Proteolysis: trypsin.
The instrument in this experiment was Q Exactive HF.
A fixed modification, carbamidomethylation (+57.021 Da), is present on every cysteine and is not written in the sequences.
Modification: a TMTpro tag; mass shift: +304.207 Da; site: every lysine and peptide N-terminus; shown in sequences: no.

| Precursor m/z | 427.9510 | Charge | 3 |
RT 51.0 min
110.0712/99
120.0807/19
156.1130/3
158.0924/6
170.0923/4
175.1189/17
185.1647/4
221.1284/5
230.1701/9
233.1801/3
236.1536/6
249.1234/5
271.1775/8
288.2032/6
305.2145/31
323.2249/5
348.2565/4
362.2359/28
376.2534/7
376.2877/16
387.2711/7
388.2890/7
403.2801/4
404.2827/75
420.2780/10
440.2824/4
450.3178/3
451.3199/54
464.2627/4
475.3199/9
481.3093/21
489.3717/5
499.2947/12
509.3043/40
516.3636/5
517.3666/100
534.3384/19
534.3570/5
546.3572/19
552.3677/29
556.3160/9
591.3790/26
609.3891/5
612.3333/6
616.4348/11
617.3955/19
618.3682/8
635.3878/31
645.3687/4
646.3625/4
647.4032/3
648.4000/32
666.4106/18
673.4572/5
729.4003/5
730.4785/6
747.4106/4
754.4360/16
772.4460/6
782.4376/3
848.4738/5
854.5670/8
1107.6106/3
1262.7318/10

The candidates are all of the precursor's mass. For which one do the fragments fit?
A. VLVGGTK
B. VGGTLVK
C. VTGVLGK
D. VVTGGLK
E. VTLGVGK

Answer: A
The number of matched b and y ions is 9 for A, 2 for B, 2 for C, 2 for D and 2 for E.

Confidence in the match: 0.99
Fragment ions: 305.2145 = intact tag, 376.2877 = a1+, 404.2827 = b1+, 451.3199 = y1+, 489.3717 = a2+, 517.3666 = b2+, 534.3570 = y2-H2O+, 552.3677 = y2+, 591.3790 = y3-H2O+, 609.3891 = y3+, 616.4348 = b3+, 648.4000 = y4-H2O+, 666.4106 = y4+, 673.4572 = b4+, 730.4785 = b5+